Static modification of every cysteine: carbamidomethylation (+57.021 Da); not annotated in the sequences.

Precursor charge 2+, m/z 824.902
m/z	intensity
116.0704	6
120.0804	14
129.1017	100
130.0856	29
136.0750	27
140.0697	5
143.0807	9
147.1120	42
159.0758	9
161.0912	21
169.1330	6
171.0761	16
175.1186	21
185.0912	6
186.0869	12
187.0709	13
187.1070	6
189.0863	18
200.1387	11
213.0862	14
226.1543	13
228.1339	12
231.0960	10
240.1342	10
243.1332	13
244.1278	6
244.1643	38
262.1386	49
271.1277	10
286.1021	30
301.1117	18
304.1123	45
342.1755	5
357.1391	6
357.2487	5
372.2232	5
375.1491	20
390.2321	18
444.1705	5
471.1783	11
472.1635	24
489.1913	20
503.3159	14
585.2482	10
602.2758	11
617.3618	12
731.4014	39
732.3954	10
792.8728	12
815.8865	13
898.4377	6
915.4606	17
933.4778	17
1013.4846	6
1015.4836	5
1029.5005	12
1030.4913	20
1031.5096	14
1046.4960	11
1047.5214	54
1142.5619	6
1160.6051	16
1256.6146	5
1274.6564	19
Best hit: TSDANINW(ox)NNLKDK [90%]
Calculated mass: 1647.7853 Da; Taxon: Bos taurus; Measured neutral mass: 1647.789 Da; Stretches of unproven order: T1-S2
Assigned peaks: y1-H2O = 129.1017, y1-NH3 = 130.0856, y1 = 147.1120, DA-CO internal = 159.0758, a2 = 161.0912, b2-H2O = 171.0761, AN internal = 186.0869, DA internal = 187.0709, b2 = 189.0863, NI-CO internal = 200.1387, NI internal = 228.1339, y2-H2O = 244.1278, y2 = 262.1386, b3-H2O = 286.1021, DAN internal = 301.1117, b3 = 304.1123, NIN internal = 342.1755, b4-H2O = 357.1391, y3-H2O = 372.2232, b4 = 375.1491, y3 = 390.2321, b5-H2O = 471.1783, b5-NH3 = 472.1635, b5 = 489.1913, y4 = 503.3159, b6-NH3 = 585.2482, b6 = 602.2758, y5 = 617.3618, y6 = 731.4014, prec-H2O++ = 815.8865, y7-H2O = 915.4606, y7 = 933.4778, y8-H2O = 1029.5005, y8-NH3 = 1030.4913, y8 = 1047.5214, y9 = 1160.6051

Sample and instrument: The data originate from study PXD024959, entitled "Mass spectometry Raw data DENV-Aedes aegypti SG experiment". Species in the dataset: Aedes aegypti and Dengue virus. Digestion enzyme: trypsin.